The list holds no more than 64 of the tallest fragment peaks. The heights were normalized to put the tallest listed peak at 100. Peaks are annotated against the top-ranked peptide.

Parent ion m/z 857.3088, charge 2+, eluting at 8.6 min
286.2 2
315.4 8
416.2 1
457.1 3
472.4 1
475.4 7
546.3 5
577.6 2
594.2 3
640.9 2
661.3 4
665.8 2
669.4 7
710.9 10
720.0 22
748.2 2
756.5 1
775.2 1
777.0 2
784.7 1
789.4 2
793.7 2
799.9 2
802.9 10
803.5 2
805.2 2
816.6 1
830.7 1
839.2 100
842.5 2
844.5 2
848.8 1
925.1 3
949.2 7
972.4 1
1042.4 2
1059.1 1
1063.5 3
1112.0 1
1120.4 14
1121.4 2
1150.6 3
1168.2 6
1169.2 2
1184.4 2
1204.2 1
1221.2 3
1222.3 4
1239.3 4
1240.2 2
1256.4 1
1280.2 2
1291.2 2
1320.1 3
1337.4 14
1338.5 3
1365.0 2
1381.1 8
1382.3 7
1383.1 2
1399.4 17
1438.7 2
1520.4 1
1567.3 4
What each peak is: y3 = 315.4, y5 = 546.3, y6 = 661.3, y7 = 789.4, y9 = 1063.5, y10 = 1120.4, y11^2 = 640.9, y12 = 1337.4, y12^2 = 669.4, y13^2 = 720.0, b5 = 594.2, b8 = 925.1, b10 = 1168.2, b11 = 1239.3, b12 = 1399.4, b14 = 1567.3, y4-H2O = 457.1, y13-H2O^2 = 710.9, b7-NH3 = 748.2, b11-H2O = 1221.2, b11-NH3 = 1222.3, y10+i = 1121.4, b10+i = 1169.2, b11+i = 1240.2, y12+i = 1338.5
Potential peptides:
* DC(+57.02)TGC(+57.02)GNC(+57.02)QDAC(+57.02)PAK (99%)
PTMs: carbamidomethylation on C2, carbamidomethylation on C5, carbamidomethylation on C8 and carbamidomethylation on C12
Formula: C62H100N22O27S4
Monoisotopic mass: 1712.6011 Da
Intensity explained: 44%
Bonds covered: 11 of 14
Source protein: Pyruvate:ferredoxin oxidoreductase (nifJ, A0A1F2PLS7)
Residues: 744-758
Species: Acetobacterium wieringae
Order taken from the database: D1-C2, N7-C8, P13-A14

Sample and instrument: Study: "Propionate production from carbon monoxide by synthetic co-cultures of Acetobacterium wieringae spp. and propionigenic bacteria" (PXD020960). Species listed for the study: Acetobacterium wieringae and Anaerotignum neopropionicum DSM 3847. The sample: strain: Acetobacterium wieringae strain JM + Anaerotignum neopropionicum DSM 3847; material: cell pellet; treatment: carbon monoxide with 20 mM acetate; medium: basal medium with 1 mM formate, 0.1 g/L yeast extract, 20 mM acetate, CO/N2/CO2 (50:30:20) headspace; time: day 4; extract: SDS lysate, in-gel trypsin digest; fraction: gel slice 1. Digestion of the proteins employed trypsin. Instrument: LTQ Orbitrap; fragmentation: CID. MS2 resolution: low (0.5 m/z tolerance).